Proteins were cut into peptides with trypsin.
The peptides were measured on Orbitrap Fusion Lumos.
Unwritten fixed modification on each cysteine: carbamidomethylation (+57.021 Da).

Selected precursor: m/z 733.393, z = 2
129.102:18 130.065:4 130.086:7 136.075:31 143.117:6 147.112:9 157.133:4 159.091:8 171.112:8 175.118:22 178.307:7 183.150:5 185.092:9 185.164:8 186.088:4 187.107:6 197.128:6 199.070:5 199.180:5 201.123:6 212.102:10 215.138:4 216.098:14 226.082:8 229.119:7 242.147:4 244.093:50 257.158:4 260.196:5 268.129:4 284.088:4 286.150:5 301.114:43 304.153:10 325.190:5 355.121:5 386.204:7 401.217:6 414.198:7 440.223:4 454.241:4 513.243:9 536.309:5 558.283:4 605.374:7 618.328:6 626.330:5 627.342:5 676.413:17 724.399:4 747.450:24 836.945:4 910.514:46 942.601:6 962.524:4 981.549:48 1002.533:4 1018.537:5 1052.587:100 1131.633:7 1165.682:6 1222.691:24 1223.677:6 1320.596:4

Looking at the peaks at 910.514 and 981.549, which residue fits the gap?
The two peaks differ by 71.035; this matches alanine (A), residue mass 71.037.

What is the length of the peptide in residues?
14 residues long.

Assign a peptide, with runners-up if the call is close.
NEGIAAYAAAVLFR - confident

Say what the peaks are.
136.075 [immonium Y], 143.117 [int GI-CO], 171.112 [int GI], 175.118 [y1], 216.098 [a2], 226.082 [b2-H2O], 242.147 [int GIA], 244.093 [b2], 284.088 [b3-NH3], 301.114 [b3], 386.204 [a4], 414.198 [b4], 605.374 [y5], 676.413 [y6], 747.450 [y7], 910.514 [y8], 981.549 [y9], 1052.587 [y10], 1222.691 [y12]

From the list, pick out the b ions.
b2, b3 and b4.